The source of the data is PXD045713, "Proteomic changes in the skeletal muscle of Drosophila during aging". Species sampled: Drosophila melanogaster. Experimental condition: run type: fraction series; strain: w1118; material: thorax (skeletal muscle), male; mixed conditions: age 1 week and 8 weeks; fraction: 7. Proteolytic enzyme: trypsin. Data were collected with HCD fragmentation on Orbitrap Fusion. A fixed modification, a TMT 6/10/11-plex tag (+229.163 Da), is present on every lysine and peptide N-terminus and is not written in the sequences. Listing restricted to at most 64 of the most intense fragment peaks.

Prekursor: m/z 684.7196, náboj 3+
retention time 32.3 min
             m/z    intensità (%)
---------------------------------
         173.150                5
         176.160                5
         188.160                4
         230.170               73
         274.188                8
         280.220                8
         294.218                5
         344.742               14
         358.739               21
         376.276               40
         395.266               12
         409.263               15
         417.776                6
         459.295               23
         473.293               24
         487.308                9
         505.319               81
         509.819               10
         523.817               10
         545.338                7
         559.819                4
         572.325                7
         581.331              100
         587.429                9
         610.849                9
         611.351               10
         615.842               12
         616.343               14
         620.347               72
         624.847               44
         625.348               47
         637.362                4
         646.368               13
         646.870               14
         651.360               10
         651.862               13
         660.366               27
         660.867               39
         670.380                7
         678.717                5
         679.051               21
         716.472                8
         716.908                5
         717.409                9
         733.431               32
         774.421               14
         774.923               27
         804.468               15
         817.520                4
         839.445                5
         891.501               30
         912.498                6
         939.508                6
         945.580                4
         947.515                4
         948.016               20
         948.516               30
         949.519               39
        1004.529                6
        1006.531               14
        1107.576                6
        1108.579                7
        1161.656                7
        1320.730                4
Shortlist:
- KETQTDSAIDEK: very high
Modified residues: only the fixed ones | Error: +0.7 ppm | Cleavages seen: 11 of 11 | From protein: Stretchin-Mlck, isoform U (Strn-Mlck, A0A0B4KG35) | Organism: Drosophila melanogaster | Precursor neutral mass: 2051.137 Da | Stretches of unproven order: none
Labelled peaks: 376.276: y1, 505.319: y2, 620.347: y3, 733.431: y4, 804.468: y5, 891.501: y6, 1006.531: y7, 1107.576: y8, 587.429: b1, 294.218: b1++, 716.472: b2, 358.739: b2++, 817.520: b3, 409.263: b3++, 945.580: b4, 473.293: b4++, 523.817: b5++, 1161.656: b6, 581.331: b6++, 624.847: b7++, 660.366: b8++, 716.908: b9++, 774.421: b10++, 487.308: y2-H2O, 572.325: b6-H2O++, 615.842: b7-H2O++, 651.360: b8-H2O++, 678.717: precursor-H2O+++, 679.051: precursor-NH3+++, 230.170: whole tag, 616.343: b7-H2O++ isotope, 625.348: b7++ isotope, 651.862: b8-H2O++ isotope, 660.867: b8++ isotope, 1108.579: y8 isotope